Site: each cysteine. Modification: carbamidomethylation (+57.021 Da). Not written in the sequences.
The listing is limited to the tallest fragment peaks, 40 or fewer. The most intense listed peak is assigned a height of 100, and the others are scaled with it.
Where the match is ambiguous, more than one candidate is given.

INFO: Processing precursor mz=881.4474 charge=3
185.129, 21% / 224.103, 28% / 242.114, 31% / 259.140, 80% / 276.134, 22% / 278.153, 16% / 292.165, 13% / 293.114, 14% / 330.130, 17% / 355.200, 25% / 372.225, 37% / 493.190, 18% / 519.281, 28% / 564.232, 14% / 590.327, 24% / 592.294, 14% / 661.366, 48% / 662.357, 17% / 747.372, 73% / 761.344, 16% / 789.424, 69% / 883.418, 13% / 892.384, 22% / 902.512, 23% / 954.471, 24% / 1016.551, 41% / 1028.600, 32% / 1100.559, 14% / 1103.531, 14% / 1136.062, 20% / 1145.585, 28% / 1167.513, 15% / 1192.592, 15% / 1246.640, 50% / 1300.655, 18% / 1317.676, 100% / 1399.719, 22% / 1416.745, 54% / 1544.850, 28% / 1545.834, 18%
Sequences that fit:
- SK(carb)IAYEEAYKVATENLQATNSIR - 90%
Mods: carbamylation on K2; Formula: C114H184N32O40; Monoisotopic mass: 2641.3348 Da; Intensity explained: 69%; Order taken from the database: S1-K2, Y5-Y9, T19-R23
Fragment assignments:
1317.676: y12
259.140: b2
789.424: y7
1416.745: y13
1246.640: y11
661.366: y6
1016.551: y9
372.225: b3
242.114: b2-NH3
1544.850: y14
1145.585: y10
355.200: b3-NH3
590.327: y5
902.512: y8
1399.719: y13-NH3
185.129: internal-IA
1136.062: y20^2
493.190: internal-AYEE
1300.655: y12-NH3
330.130: internal-EEA
1192.592: y21^2
293.114: internal-YE
1100.559: y19^2
292.165: internal-YK

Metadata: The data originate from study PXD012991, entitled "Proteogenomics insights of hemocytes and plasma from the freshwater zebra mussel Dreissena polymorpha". This one is from Dreissena polymorpha. Protease: trypsin. MS instrument: Q Exactive.